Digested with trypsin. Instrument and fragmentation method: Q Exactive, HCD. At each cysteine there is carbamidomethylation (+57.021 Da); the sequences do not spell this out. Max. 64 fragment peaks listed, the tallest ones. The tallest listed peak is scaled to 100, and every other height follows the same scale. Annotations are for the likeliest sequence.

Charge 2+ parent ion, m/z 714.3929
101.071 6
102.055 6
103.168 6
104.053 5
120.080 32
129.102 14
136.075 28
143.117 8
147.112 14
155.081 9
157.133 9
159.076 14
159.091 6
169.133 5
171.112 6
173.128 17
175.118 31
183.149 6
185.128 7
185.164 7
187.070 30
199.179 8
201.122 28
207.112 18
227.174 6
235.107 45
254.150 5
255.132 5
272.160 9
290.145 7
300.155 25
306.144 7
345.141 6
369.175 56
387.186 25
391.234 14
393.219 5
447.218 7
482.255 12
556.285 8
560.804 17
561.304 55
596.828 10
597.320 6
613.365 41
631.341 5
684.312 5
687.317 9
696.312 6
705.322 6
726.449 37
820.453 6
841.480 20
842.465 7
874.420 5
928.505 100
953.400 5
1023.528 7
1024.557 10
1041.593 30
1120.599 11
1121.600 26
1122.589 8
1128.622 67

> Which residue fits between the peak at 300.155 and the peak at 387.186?
Gap of 87.031 observed, consistent with residue mass 87.032 for serine (S).

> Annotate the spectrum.
y8 = 928.505; y10 = 1128.622; b4-H2O = 369.175; y5 = 613.365; y6 = 726.449; y1 = 175.118; b2 = 187.070; y9 = 1041.593; IS internal = 201.122; b3 = 300.155; b4 = 387.186; y7 = 841.480; IS-CO internal = 173.128; a2 = 159.076; b5-H2O = 482.255; y9-NH3 = 1024.557; AI-CO internal = 157.133; a3 = 272.160; LL-CO internal = 199.179; AI internal = 185.128; y2 = 290.145; LL internal = 227.174; b7-H2O = 684.312

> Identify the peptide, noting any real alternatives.
DAISISDLPLLDR (confidence 0.90)

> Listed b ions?
b2, b3 and b4.

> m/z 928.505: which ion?
The identity of the m/z 928.505 peak is y8: the last 8 residues (SDLPLLDR), charge 1+.